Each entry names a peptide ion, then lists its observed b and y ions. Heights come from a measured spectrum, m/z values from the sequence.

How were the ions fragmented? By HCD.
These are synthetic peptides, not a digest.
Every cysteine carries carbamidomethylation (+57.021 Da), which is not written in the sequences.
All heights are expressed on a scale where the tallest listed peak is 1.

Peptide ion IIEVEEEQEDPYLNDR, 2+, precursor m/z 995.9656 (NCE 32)
(175.119, 0.201)(y(1)) (227.175, 0.352)(b(2)) (290.146, 0.097)(y(2)) (356.218, 0.332)(b(3)) (404.189, 0.156)(y(3)) (455.286, 0.057)(b(4)) (517.273, 0.105)(y(4)) (713.372, 0.038)(b(6)) (777.389, 1.000)(y(6)) (892.416, 0.181)(y(7))
(1021.458, 0.160)(y(8)) (1278.560, 0.115)(y(10)) (1407.602, 0.113)(y(11)) (1536.645, 0.129)(y(12)) (1635.713, 0.062)(y(13))

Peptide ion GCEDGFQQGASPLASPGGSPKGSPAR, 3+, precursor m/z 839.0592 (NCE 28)
(175.119, 0.097)(y(1)) (218.059, 0.169)(b(2)) (343.209, 0.077)(y(3)) (347.102, 0.076)(b(3)) (462.129, 0.096)(b(4)) (487.262, 0.104)(y(5)) (505.773, 0.592)(y(11)(2+)) (549.289, 0.379)(y(12)(2+)) (584.807, 0.173)(y(13)(2+)) (641.349, 0.056)(y(14)(2+))
(666.219, 0.169)(b(6)) (689.875, 0.969)(y(15)(2+)) (712.410, 0.162)(y(7)) (733.392, 0.522)(y(16)(2+)) (768.910, 0.215)(y(17)(2+)) (794.277, 0.057)(b(7)) (797.421, 1.000)(y(18)(2+)) (861.450, 0.502)(y(19)(2+)) (913.485, 0.091)(y(10)) (925.479, 0.331)(y(20)(2+))
(1010.538, 0.620)(y(11)) (1027.524, 0.148)(y(22)(2+)) (1097.570, 0.271)(y(12)) (1149.559, 0.060)(y(24)(2+)) (1168.607, 0.110)(y(13)) (1378.744, 0.112)(y(15))

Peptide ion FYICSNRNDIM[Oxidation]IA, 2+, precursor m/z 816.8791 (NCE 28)
(203.139, 0.216)(y(2)) (311.139, 1.000)(b(2)) (350.174, 0.228)(y(3)) (424.223, 0.123)(b(3)) (463.258, 0.012)(y(4)) (584.254, 0.037)(b(4)) (585.753, 0.416)(b(9)(2+)) (605.271, 0.018)(y(10)(2+)) (642.296, 0.108)(b(10)(2+)) (661.813, 0.024)(y(11)(2+))
(715.813, 0.102)(b(11)(2+)) (941.430, 0.053)(b(7)) (962.472, 0.048)(y(8)) (1049.504, 0.163)(y(9)) (1055.473, 0.039)(b(8)) (1170.500, 0.535)(b(9)) (1209.535, 0.281)(y(10)) (1283.584, 0.278)(b(10)) (1322.619, 0.162)(y(11)) (1430.619, 0.162)(b(11))
(1485.682, 0.009)(y(12))

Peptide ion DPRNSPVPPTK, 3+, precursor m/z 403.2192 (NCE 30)
(147.113, 0.064)(y(1)) (213.087, 0.032)(b(2)) (221.637, 0.160)(y(4)(2+)) (242.119, 0.014)(b(4)(2+)) (248.160, 0.071)(y(2)) (285.635, 0.188)(b(5)(2+)) (319.697, 0.014)(y(6)(2+)) (334.162, 0.212)(b(6)(2+)) (345.213, 0.296)(y(3)) (383.696, 0.015)(b(7)(2+))
(442.266, 1.000)(y(4)) (483.231, 0.046)(b(4)) (541.334, 0.021)(y(5)) (570.263, 0.337)(b(5)) (638.387, 0.022)(y(6)) (766.384, 0.015)(b(7))

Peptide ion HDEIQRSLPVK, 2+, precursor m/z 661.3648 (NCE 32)
(147.113, 0.701)(y(1)) (246.181, 0.105)(y(2)) (253.093, 1.000)(b(2)) (343.234, 0.936)(y(3)) (382.136, 0.225)(b(3)) (433.709, 0.128)(b(7)(2+)) (490.251, 0.675)(b(8)(2+)) (495.220, 0.142)(b(4)) (535.322, 0.166)(y(9)(2+)) (538.778, 0.591)(b(9)(2+))
(588.312, 0.632)(b(10)(2+)) (592.835, 0.175)(y(10)(2+)) (623.278, 0.071)(b(5)) (699.451, 0.110)(y(6)) (827.510, 0.161)(y(7)) (866.411, 0.157)(b(7)) (940.594, 0.284)(y(8)) (979.496, 0.934)(b(8)) (1069.636, 0.723)(y(9)) (1175.617, 0.307)(b(10))
(1184.663, 0.723)(y(10))

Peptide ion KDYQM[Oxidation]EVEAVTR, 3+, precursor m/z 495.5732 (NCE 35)
(175.119, 0.254)(y(1)) (188.121, 0.019)(y(3)(2+)) (244.129, 0.048)(b(2)) (268.129, 0.049)(b(4)(2+)) (276.167, 0.171)(y(2)) (341.647, 0.143)(b(5)(2+)) (375.235, 0.198)(y(3)) (406.168, 0.038)(b(6)(2+)) (407.193, 0.058)(b(3)) (446.272, 0.532)(y(4))
(535.251, 0.188)(b(4)) (575.315, 1.000)(y(5)) (674.383, 0.158)(y(6)) (682.286, 0.113)(b(5)) (803.426, 0.058)(y(7)) (811.329, 0.224)(b(6)) (910.398, 0.040)(b(7)) (1039.440, 0.013)(b(8))

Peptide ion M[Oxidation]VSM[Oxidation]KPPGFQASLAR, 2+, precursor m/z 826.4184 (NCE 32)
(175.119, 0.060)(y(1)) (247.111, 0.106)(b(2)) (334.143, 0.062)(b(3)) (481.179, 0.031)(b(4)) (517.309, 0.020)(y(5)) (522.285, 0.144)(y(10)(2+)) (586.333, 0.055)(y(11)(2+)) (609.273, 0.033)(b(5)) (645.368, 0.016)(y(6)) (703.366, 0.051)(y(13)(2+))
(703.844, 0.017)(b(13)(2+)) (706.326, 0.016)(b(6)) (849.458, 0.028)(y(8)) (946.510, 0.134)(y(9)) (1043.563, 1.000)(y(10)) (1171.658, 0.076)(y(11)) (1405.726, 0.023)(y(13))

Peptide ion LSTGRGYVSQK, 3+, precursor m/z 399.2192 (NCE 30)
(147.113, 0.257)(y(1)) (201.123, 0.106)(b(2)) (275.171, 0.038)(y(2)) (362.203, 0.160)(y(3)) (447.743, 0.081)(y(8)(2+)) (461.272, 0.034)(y(4)) (498.267, 0.403)(y(9)(2+)) (541.783, 1.000)(y(10)(2+)) (681.357, 0.032)(y(6)) (894.479, 0.013)(y(8))

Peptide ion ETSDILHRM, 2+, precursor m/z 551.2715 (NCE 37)
(150.058, 0.209)(y(1)) (231.098, 0.211)(b(2)) (306.159, 0.346)(y(2)) (436.226, 0.136)(y(7)(2+)) (443.218, 0.856)(y(3)) (556.302, 1.000)(y(4)) (669.386, 0.642)(y(5)) (784.413, 0.288)(y(6)) (871.445, 0.675)(y(7))

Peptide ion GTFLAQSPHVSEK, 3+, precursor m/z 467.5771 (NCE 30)
(147.113, 0.456)(y(1)) (159.076, 0.261)(b(2)) (300.161, 0.047)(y(5)(2+)) (306.145, 0.113)(b(3)) (348.687, 0.055)(y(6)(2+)) (363.187, 0.168)(y(3)) (392.203, 0.101)(y(7)(2+)) (456.233, 0.221)(y(8)(2+)) (462.256, 0.219)(y(4)) (490.266, 0.042)(b(5))
(491.751, 1.000)(y(9)(2+)) (548.293, 0.553)(y(10)(2+)) (563.288, 0.108)(b(11)(2+)) (599.315, 0.151)(y(5)) (621.828, 0.188)(y(11)(2+)) (696.367, 0.397)(y(6)) (783.400, 0.453)(y(7)) (911.458, 0.125)(y(8)) (982.495, 0.202)(y(9))

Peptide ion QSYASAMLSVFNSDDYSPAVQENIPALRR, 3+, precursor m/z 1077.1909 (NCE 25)
(175.119, 0.090)(y(1)) (216.098, 0.163)(b(2)) (379.161, 0.176)(b(3)) (548.815, 0.065)(y(9)(2+)) (682.394, 0.095)(y(12)(2+)) (807.442, 0.335)(y(14)(2+)) (864.955, 0.203)(y(15)(2+)) (965.984, 0.145)(y(17)(2+)) (1023.006, 0.198)(y(18)(2+)) (1038.492, 0.088)(b(10))
(1096.540, 0.565)(y(19)(2+)) (1146.074, 0.188)(y(20)(2+)) (1189.590, 1.000)(y(21)(2+)) (1246.132, 0.500)(y(22)(2+)) (1311.653, 0.493)(y(23)(2+)) (1347.171, 0.412)(y(24)(2+)) (1390.687, 0.549)(y(25)(2+)) (1426.206, 0.471)(y(26)(2+)) (1507.737, 0.171)(y(27)(2+))